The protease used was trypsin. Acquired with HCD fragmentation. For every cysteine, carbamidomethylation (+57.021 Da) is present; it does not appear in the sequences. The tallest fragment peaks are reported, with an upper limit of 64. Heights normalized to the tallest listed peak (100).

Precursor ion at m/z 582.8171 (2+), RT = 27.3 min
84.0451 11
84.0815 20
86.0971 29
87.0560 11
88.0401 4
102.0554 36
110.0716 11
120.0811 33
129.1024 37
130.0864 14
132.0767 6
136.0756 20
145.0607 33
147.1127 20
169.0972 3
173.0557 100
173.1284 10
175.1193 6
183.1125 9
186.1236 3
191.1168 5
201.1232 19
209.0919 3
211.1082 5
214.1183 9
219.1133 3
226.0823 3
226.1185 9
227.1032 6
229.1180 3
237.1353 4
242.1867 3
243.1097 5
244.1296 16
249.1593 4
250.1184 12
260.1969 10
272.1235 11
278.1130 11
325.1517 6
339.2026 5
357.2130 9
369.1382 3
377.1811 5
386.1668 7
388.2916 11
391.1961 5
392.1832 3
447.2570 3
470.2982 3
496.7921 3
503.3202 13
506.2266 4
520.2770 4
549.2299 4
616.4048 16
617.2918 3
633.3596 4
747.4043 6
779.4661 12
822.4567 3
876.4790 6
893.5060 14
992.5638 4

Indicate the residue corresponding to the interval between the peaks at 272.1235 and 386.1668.
The spacing of 114.0433 matches asparagine (N), whose residue mass is 114.0429.

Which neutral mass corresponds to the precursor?
Take the m/z, subtract 1.00728, multiply what remains by 2, and you get 1163.620 Da.

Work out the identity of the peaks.
y1 147.1127; y2 260.1969; y3 388.2916; y4 503.3202; y5 616.4048; y6 779.4661; y7 893.5060; y7 2+ 447.2570; y8 2+ 496.7921; b1 173.0557; b2 272.1235; b3 386.1668; b4 549.2299; y1-H2O 129.1024; y1-NH3 130.0864; y2-H2O 242.1867; y7-NH3 876.4790; b3-NH3 369.1382; a1 145.0607; a2 244.1296; internal VN-CO 186.1236; internal ID-CO 201.1232; internal VN 214.1183; internal ID 229.1180; internal NY-CO 250.1184; internal NY 278.1130; internal IDK 357.2130; internal VNY 377.1811; internal NYI 391.1961; internal YID 392.1832; internal IDKI 470.2982; internal NYID 506.2266; internal YIDK 520.2770; E-H2O immonium 84.0451; K-NH3 immonium 84.0815; L/I immonium 86.0971; N immonium 87.0560; D immonium 88.0401; E immonium 102.0554; Y immonium 136.0756

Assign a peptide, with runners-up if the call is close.
1. [+43.0058]-EVNYIDKIK | secure, 99%

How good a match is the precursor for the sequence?
Theory gives m/z 582.8166; the error is then +0.9 ppm.